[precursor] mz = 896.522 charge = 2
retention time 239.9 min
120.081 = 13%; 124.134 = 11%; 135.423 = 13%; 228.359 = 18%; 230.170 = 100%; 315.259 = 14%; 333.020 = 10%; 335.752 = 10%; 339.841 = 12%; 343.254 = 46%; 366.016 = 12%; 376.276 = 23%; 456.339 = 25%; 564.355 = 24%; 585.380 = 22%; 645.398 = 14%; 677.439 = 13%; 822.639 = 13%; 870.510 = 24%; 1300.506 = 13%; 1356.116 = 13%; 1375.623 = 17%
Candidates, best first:
* [+229.1629]-LIEAVDNMLSTK[+229.1629]: 99%
Modifications: a TMT 6/10/11-plex tag on the N-terminus and a TMT 6/10/11-plex tag on K12; Chemical formula: C73[13C]8H140N16[15N]2O24S; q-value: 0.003; Protein's organism: Oryctolagus cuniculus; Observed mass: 1791.029 Da; Order not fixed by the main ion series: A4-D6, N7-M8, S10-T11
Annotated peaks: 230.170 is whole tag; 315.259 is a1; 343.254 is b1; 376.276 is y1; 456.339 is b2; 564.355 is y3; 585.380 is b3; 677.439 is y4; 870.510 is b6

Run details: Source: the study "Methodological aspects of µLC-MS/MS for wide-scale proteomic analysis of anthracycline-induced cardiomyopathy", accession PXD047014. Taxonomy: Oryctolagus cuniculus. Sample details: strain: New Zealand White; material: left ventricular myocardium; tmt channels: daunorubicin-treated and saline control, 3 animals each. Proteolysis was carried out with trypsin. Precursors were fragmented using HCD; instrument: Q Exactive.